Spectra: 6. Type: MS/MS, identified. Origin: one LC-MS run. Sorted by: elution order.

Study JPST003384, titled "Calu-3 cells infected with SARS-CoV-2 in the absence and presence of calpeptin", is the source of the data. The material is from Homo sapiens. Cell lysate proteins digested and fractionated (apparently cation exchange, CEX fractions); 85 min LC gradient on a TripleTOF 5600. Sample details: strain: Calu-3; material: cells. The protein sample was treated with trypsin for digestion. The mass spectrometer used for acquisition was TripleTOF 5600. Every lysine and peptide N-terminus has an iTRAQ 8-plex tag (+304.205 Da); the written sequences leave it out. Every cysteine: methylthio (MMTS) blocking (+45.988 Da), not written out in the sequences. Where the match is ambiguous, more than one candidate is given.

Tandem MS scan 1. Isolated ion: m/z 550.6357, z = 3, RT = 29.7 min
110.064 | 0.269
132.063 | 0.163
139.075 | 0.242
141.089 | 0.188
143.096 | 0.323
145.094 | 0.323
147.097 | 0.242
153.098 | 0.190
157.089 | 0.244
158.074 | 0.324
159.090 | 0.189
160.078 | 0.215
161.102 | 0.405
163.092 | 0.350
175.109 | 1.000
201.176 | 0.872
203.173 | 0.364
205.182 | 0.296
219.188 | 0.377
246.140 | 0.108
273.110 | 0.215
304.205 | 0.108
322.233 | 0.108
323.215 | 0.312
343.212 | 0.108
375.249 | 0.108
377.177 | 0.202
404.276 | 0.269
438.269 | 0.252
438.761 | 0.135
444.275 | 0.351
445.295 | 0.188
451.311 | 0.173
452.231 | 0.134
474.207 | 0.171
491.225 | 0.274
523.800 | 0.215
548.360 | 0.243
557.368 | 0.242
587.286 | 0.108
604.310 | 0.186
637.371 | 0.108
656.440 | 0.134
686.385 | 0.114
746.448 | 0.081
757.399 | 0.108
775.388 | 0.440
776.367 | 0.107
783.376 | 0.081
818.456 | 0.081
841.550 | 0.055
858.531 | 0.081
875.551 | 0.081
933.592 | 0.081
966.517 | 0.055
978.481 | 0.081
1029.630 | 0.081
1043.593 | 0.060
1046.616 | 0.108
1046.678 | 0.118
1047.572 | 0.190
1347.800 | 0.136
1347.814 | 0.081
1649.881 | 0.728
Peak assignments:
m/z 377.18: y3+
m/z 491.23: y4+
m/z 604.31: y5+
m/z 775.39: y7+
m/z 438.27: b5++
m/z 523.80: b7++
m/z 637.37: b9++
m/z 587.29: y5-NH3+
m/z 557.37: b2-NH3+
m/z 656.44: b3-NH3+
Peptide candidates:
* RLVSDGNINSDR: 90%

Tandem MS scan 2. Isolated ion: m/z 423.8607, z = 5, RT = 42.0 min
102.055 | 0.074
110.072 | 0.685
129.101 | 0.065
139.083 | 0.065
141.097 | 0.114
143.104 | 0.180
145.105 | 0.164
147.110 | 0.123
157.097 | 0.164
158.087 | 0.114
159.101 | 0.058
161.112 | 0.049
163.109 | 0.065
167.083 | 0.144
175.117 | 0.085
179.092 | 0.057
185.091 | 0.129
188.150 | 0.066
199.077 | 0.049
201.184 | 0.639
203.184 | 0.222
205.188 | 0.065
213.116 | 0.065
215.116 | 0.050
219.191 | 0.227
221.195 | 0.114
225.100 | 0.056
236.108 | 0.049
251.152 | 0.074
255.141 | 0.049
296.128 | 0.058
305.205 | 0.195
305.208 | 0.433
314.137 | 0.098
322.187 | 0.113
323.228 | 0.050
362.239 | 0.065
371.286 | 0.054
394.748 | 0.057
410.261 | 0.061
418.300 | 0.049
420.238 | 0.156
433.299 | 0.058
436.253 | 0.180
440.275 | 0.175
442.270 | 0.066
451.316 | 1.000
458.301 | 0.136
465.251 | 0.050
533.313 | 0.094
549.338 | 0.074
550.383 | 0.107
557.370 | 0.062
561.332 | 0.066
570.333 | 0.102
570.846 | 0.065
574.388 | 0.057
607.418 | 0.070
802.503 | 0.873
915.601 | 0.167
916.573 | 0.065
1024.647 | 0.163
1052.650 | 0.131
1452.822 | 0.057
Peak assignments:
m/z 451.32: y1+
m/z 550.38: y2+
m/z 440.28: y5++
m/z 574.39: b2+
m/z 802.50: b4+
m/z 915.60: b5+
m/z 458.30: b5++
m/z 1052.65: b6+
m/z 1452.82: b10+
m/z 557.37: b2-NH3+
m/z 561.33: b7-H2O++
m/z 314.14: int PSE
m/z 102.06: immonium E
m/z 110.07: immonium H
Peptide candidates:
* RLIDLHSPSEIVK: 99%

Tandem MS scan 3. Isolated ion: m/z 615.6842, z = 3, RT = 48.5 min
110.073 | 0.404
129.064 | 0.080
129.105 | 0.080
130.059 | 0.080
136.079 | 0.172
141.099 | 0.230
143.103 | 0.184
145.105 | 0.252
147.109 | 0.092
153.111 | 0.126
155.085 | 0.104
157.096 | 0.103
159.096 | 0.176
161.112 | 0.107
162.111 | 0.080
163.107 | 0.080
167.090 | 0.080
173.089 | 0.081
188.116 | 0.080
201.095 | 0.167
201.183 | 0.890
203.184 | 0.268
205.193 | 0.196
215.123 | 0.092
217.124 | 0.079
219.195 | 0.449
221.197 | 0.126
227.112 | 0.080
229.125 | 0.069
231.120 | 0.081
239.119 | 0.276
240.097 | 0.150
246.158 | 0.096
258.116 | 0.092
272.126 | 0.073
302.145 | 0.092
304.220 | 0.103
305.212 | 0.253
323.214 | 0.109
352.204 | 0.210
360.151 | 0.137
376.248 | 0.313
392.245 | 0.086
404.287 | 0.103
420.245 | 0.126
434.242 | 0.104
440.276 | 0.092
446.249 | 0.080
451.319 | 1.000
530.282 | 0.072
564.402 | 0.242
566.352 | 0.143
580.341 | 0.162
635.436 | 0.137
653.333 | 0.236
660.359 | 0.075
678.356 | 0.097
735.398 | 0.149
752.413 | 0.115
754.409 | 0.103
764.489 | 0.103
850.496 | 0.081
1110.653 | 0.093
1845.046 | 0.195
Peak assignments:
m/z 451.32: y1+
m/z 850.50: y4+
m/z 1110.65: y6+
m/z 376.25: b1+
m/z 735.40: b4+
m/z 678.36: y8-NH3++
m/z 1845.05: p+
m/z 305.21: whole tag
Peptide candidates:
* APFDLFENRK: 90%

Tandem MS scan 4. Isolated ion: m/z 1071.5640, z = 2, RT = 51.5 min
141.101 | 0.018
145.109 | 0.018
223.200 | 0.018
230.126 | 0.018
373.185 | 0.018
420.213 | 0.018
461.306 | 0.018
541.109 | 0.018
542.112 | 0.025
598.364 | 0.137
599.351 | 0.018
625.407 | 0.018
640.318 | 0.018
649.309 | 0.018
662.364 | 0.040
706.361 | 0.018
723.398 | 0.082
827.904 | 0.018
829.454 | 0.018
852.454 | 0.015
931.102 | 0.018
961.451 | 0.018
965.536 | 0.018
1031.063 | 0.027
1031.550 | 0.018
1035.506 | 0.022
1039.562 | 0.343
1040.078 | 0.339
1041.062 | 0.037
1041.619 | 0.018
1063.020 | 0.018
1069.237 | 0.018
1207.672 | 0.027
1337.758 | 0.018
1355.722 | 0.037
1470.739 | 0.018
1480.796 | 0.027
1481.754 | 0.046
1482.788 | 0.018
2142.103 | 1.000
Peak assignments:
m/z 662.36: y6+
m/z 461.31: b1+
m/z 723.40: b3+
m/z 852.45: b4+
m/z 965.54: b5+
m/z 1207.67: b7+
m/z 598.36: y6-CH4SO+
m/z 1355.72: y13-CH4SO+
m/z 1470.74: y14-CH4SO+
m/z 1039.56: p-CH4SO++
m/z 2142.10: p+
Peptide candidates:
* RFDEILEASDGIM(ox)VAR: 90%

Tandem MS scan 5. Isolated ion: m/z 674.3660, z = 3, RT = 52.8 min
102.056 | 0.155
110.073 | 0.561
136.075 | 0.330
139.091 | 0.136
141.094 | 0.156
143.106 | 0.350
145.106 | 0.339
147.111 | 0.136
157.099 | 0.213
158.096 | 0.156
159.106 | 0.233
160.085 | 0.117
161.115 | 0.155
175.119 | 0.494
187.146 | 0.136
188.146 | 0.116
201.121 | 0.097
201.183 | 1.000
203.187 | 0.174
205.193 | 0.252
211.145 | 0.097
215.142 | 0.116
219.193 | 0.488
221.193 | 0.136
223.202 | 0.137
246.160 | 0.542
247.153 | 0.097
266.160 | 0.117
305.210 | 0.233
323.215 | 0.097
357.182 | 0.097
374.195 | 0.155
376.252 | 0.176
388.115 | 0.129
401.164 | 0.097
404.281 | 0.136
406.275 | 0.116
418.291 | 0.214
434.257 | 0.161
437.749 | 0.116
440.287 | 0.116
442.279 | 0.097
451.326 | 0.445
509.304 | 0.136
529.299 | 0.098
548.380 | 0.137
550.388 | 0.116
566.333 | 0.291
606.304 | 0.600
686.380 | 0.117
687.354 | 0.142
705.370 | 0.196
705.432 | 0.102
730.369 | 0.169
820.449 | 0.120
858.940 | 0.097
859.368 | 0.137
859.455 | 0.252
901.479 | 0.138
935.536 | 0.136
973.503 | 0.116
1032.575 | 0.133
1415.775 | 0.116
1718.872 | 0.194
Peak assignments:
m/z 175.12: y1+
m/z 246.16: y2+
m/z 374.20: y6++
m/z 1415.78: y12+
m/z 434.26: b1+
m/z 606.30: b3+
m/z 705.37: b4+
m/z 1032.58: b7+
m/z 357.18: y3-H2O+
m/z 687.35: b4-H2O+
m/z 901.48: b6-H2O+
m/z 102.06: immonium E
m/z 305.21: whole tag
Peptide candidates:
* EGDVLTLLESEREAR: 99%

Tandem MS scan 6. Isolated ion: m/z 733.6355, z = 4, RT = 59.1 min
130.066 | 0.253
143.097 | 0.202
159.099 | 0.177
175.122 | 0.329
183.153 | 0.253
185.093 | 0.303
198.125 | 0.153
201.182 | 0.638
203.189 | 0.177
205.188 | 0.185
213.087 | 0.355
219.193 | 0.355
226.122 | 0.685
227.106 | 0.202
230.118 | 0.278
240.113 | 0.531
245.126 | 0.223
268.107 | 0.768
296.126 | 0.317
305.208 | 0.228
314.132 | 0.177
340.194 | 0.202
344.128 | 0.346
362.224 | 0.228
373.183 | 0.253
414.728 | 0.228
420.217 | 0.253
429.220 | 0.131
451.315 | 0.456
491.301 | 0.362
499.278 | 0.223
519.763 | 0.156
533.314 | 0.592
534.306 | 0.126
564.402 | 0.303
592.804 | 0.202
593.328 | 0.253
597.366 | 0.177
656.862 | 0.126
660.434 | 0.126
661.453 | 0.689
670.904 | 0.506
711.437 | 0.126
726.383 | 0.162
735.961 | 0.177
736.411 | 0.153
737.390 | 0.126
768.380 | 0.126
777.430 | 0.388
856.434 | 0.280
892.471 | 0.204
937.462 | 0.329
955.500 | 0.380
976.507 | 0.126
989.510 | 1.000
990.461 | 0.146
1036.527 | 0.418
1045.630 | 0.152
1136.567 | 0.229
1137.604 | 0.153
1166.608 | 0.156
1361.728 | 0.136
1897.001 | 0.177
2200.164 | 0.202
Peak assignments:
m/z 175.12: y1+
m/z 420.22: y4+
m/z 533.31: y5+
m/z 777.43: y7+
m/z 892.47: y8+
m/z 989.51: y9+
m/z 1136.57: y10+
m/z 856.43: b5+
m/z 955.50: b6+
m/z 592.80: b8++
m/z 245.13: y2-NH3+
m/z 1166.61: b8-H2O+
m/z 726.38: b11-H2O++
m/z 344.13: int PDM
m/z 373.18: int PQF
Peptide candidates:
* GHNGWVTQIATTPQFPDMILSASR: 90%